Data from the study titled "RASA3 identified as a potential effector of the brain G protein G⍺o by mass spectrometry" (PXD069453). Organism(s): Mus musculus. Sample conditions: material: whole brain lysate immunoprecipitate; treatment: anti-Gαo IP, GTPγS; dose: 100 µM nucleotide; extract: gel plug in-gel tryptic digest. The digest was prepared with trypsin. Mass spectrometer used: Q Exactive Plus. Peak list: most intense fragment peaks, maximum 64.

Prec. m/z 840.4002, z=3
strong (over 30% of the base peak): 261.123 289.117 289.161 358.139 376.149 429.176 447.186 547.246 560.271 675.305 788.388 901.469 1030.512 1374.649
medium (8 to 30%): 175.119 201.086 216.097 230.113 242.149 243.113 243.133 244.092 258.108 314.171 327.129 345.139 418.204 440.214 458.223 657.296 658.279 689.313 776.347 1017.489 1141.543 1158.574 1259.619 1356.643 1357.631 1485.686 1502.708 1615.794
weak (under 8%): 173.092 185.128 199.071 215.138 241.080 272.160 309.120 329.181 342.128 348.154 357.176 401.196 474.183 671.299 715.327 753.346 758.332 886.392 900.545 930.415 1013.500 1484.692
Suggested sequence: [Delta:H(2)C(2)]-DFSALESQLQDTQELLQEENR
Chance of being right: 0.90
Calculated monoisotopic mass: 2518.1823 Da
From protein: Myosin-9 (Myh9, Q8VDD5)
Residues: 1302-1322
Organism: Mus musculus
Measured neutral mass: 2518.179 Da
Order not shown by the fragments: D1-F2
Assignments: {"175.119": "y1", "185.128": "int AL", "215.138": "int LE-CO", "216.097": "int SQ", "230.113": "int TQ", "242.149": "int QL", "243.133": "int LE", "244.092": "int QD", "258.108": "int QE", "261.123": "a2", "272.160": "int SAL", "289.117": "b2", "289.161": "y2", "314.171": "int ALE", "327.129": "int ESQ-H2O", "329.181": "int SQL", "345.139": "int ESQ", "348.154": "a3", "357.176": "int LQD", "358.139": "b3-H2O", "376.149": "b3", "418.204": "y3", "429.176": "b4-H2O", "447.186": "b4", "458.223": "int LESQ", "474.183": "int DTQE", "547.246": "y4", "560.271": "b5", "657.296": "y5-H2O", "658.279": "y5-NH3", "671.299": "b6-H2O", "675.305": "y5", "689.313": "b6", "758.332": "b7-H2O", "776.347": "b7", "788.388": "y6", "886.392": "b8-H2O", "901.469": "y7", "1017.489": "b9", "1030.512": "y8", "1141.543": "y9-NH3", "1158.574": "y9", "1259.619": "y10", "1356.643": "y11-H2O", "1357.631": "y11-NH3", "1374.649": "y11", "1484.692": "y12-H2O", "1485.686": "y12-NH3", "1502.708": "y12", "1615.794": "y13"}